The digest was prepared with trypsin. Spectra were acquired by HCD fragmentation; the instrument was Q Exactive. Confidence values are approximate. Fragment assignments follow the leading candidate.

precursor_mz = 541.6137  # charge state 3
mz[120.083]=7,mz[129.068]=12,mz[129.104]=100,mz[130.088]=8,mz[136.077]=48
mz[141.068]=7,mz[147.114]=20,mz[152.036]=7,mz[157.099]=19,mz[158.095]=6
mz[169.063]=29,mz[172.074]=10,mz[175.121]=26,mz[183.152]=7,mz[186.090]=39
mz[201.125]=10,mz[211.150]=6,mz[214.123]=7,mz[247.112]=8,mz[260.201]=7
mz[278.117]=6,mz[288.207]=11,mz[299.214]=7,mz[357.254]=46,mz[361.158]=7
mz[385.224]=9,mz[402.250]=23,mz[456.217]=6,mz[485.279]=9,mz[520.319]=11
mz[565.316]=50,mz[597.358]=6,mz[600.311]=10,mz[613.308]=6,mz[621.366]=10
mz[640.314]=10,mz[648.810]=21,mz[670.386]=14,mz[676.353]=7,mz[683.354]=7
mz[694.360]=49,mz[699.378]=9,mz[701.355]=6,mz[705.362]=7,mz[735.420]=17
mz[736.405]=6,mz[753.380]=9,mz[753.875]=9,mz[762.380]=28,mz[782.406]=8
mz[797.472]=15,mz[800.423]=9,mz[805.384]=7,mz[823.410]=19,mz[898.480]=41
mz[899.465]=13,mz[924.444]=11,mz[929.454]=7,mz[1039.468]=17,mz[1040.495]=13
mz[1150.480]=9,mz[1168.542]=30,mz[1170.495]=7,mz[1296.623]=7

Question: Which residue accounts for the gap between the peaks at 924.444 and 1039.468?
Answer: Observed difference: 115.024. Matching residue: aspartate (D). Residue mass: 115.027.

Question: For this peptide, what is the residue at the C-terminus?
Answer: Arginine, i.e. R.

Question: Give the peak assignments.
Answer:
- 175.12: y1
- 288.21: y2
- 402.25: y3
- 565.32: y4
- 694.36: y5
- 823.41: y6
- 924.44: y7
- 1039.47: y8
- 1168.54: y9
- 1296.62: y10
- 648.81: y10²⁺
- 705.36: y11²⁺
- 762.38: y13²⁺
- 157.10: b2
- 214.12: b3
- 699.38: b7
- 800.42: b8
- 929.45: b9
- 158.10: y1-NH3
- 385.22: y3-NH3
- 676.35: y5-H2O
- 805.38: y6-H2O
- 753.38: y13-H2O²⁺
- 753.88: y13-NH3²⁺
- 782.41: b8-H2O
- 1040.50: b10-H2O
- 129.10: a2
- 278.12: int(YN)
- 299.21: int(GIK)
- 136.08: imm. Y

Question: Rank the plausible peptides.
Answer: VGGIKEDTEEYNLR
Reliability: high, 99%

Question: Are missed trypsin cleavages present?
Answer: After K5; 1 in total.

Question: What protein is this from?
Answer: Heterogeneous nuclear ribonucleoprotein A3 (HNRNPA3, P51991), residues 130 to 143.

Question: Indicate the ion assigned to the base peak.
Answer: That's a2 at m/z 129.104, in other words the first 2 residues (VG), charge 1+, minus CO.

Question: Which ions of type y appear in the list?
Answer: y1, y2, y3, y4, y5, y6, y7, y8, y9, y10, y11 and y13.